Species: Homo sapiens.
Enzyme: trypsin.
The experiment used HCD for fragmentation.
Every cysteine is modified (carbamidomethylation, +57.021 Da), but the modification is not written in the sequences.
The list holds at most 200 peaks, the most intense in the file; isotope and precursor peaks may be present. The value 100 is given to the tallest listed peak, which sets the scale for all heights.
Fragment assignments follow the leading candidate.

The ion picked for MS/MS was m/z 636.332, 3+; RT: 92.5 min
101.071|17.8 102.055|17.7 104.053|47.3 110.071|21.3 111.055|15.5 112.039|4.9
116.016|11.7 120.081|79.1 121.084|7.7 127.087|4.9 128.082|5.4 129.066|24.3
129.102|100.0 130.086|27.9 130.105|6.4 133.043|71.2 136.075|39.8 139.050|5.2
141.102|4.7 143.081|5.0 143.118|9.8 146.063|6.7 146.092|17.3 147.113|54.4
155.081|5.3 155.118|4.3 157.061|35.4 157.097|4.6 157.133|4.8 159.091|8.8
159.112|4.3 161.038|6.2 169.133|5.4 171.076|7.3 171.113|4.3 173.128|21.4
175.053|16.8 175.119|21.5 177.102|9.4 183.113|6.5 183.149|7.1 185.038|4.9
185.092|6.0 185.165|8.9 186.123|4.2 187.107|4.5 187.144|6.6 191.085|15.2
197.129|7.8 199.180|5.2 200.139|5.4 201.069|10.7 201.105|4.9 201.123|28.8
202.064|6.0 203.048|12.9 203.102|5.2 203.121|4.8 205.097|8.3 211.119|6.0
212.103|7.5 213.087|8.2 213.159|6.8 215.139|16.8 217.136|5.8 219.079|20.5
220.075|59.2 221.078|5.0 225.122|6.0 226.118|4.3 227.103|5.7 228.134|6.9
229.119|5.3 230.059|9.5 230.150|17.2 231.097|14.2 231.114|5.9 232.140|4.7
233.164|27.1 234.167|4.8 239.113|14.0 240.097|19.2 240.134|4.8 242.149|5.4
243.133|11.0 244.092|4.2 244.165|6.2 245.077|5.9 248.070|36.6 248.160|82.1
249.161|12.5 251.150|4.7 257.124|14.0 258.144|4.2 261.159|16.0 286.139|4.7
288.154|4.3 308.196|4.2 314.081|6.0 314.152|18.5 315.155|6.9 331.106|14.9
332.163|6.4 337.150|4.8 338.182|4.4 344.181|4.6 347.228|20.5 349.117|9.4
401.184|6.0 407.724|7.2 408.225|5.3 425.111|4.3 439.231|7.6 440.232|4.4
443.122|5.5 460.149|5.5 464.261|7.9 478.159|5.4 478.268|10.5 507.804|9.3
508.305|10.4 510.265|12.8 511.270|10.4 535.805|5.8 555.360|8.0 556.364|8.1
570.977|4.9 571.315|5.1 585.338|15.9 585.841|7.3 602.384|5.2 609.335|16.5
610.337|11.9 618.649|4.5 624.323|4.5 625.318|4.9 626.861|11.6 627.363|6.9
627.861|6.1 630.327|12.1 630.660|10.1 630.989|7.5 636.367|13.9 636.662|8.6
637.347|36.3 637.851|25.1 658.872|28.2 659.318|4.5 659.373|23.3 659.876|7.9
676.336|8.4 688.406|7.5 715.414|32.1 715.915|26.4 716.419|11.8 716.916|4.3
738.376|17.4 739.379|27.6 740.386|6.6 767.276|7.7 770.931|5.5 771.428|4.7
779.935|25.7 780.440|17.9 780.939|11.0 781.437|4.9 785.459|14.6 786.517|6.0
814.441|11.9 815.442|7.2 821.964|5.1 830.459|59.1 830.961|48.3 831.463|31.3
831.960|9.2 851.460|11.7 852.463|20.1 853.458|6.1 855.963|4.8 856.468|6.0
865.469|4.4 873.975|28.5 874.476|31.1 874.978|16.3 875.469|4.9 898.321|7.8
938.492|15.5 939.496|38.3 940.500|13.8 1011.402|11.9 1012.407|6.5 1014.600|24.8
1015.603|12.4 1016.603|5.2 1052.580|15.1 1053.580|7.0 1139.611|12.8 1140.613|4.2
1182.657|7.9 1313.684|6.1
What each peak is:
mz,ion
147.11,y1
248.16,y2
347.23,y3
478.27,y4
688.41,y6
785.46,y7
535.81,y9 2+
585.34,y10 2+
658.87,y11 2+
715.41,y12 2+
779.94,y13 2+
830.46,y14 2+
873.98,y15 2+
248.07,b2
349.12,b3
478.16,b4
129.10,y1-H2O
130.09,y1-NH3
230.15,y2-H2O
1052.58,y9-H2O
770.93,y13-H2O 2+
865.47,y15-NH3 2+
230.06,b2-H2O
331.11,b3-H2O
460.15,b4-H2O
133.04,a1
220.08,a2
630.33,parent-H2O 3+
173.13,int. VT-CO
183.11,int. VT-H2O
201.12,int. VT
203.10,int. TE-CO
203.12,int. MV-CO
213.09,int. TE-H2O
215.14,int. EL-CO
225.12,int. EL-H2O
227.10,int. EP
231.10,int. TE
231.11,int. MV
233.16,int. LF-CO
243.13,int. EL
261.16,int. LF
308.20,int. PPI
314.15,int. MVT-H2O
332.16,int. MVT
344.18,int. TEL
102.06,E immonium
104.05,M immonium
120.08,F immonium
121.08,F immonium M+1
130.11,y1-H2O M+1
221.08,a2 M+1
234.17,int. LF-CO M+1
249.16,y2 M+1
315.16,int. MVT-H2O M+1
585.84,y10 2+ M+1
630.66,parent-H2O 3+ M+1
630.99,parent-H2O 3+ M+2
659.37,y11 2+ M+1
659.88,y11 2+ M+2
715.92,y12 2+ M+1
716.42,y12 2+ M+2
716.92,y12 2+ M+3
771.43,y13-H2O 2+ M+1
780.44,y13 2+ M+1
780.94,y13 2+ M+2
781.44,y13 2+ M+3
830.96,y14 2+ M+1
831.46,y14 2+ M+2
831.96,y14 2+ M+3
874.48,y15 2+ M+1
874.98,y15 2+ M+2
1053.58,y9-H2O M+1
Call: CSTELFVREPPIMVTK, confident
Molecular formula: C84H139N21O25S2
Monoisotopic mass: 1905.9692 Da
Cleavages seen: 13 of 15
Taxon: Homo sapiens
Observed mass: 1905.974 Da
Residues the ladder does not order: R8-E9, P11-I12